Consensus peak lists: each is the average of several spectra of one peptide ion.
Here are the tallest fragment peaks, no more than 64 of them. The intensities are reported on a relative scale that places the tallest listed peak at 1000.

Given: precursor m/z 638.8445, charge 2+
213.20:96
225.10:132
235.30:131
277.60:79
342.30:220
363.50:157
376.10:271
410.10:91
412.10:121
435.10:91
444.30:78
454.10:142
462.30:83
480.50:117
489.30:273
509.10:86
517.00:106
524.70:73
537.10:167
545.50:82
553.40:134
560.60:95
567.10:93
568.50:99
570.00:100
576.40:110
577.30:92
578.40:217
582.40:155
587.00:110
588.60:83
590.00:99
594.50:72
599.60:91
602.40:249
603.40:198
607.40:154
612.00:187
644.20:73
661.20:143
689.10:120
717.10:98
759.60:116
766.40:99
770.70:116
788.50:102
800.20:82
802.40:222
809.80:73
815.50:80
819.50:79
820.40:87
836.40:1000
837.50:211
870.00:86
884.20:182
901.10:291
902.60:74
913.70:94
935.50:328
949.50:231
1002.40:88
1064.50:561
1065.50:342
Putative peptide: LVDIM[Oxidation]EALTQK [very high]
Elemental formula: C55H97N13O19S | Calculated mass: 1275.6744 Da | Intensity explained: 34% | Source protein: NADH-ubiquinone oxidoreductase 24 kDa subunit homolog C11E3.12, mitochondrial (SPAC11E3.12, O13691) | Order taken from the database: M5-A7, Q10-K11
Labelled peaks: 213.20 b2; 376.10 y3; 489.30 y4; 582.40 y10++; 788.50 b7; 819.50 y7-NH3; 836.40 y7; 837.50 y7 iso1; 949.50 y8; 1002.40 b9; 1064.50 y9; 1065.50 y9 iso1

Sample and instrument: Sample from Schizosaccharomyces pombe. Precursors were fragmented using CID. Low-resolution MS/MS; allow 0.5 m/z on fragment masses.